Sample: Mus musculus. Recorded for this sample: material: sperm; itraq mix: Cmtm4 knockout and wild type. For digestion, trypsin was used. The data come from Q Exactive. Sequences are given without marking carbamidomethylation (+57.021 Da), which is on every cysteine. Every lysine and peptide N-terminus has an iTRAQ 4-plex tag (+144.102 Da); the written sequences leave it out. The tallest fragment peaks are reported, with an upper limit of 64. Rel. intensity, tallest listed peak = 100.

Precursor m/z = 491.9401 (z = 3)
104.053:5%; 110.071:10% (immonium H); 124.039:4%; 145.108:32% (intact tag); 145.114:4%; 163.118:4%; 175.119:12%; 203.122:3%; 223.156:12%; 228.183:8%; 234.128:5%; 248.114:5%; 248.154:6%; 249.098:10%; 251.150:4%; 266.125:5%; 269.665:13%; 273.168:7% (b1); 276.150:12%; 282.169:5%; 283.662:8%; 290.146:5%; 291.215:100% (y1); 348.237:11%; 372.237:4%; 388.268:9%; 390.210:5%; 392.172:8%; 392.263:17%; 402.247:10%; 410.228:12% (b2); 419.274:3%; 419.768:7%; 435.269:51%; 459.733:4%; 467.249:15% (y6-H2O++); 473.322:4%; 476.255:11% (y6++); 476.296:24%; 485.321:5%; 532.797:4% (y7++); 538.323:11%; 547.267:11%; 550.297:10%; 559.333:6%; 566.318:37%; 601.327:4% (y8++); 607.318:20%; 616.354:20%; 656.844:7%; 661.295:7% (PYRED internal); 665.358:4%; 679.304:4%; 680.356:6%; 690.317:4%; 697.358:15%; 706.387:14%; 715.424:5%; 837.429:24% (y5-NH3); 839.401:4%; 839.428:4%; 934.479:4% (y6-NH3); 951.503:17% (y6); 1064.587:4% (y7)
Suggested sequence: QHIPYREDK
Confidence: firm
Mods: only the fixed ones
Molecular formula: C60[13C]6H104N18[15N]2O18
Calculated monoisotopic mass: 1472.7979 Da
Matched intensity: 35%
Precursor neutral mass: 1472.798 Da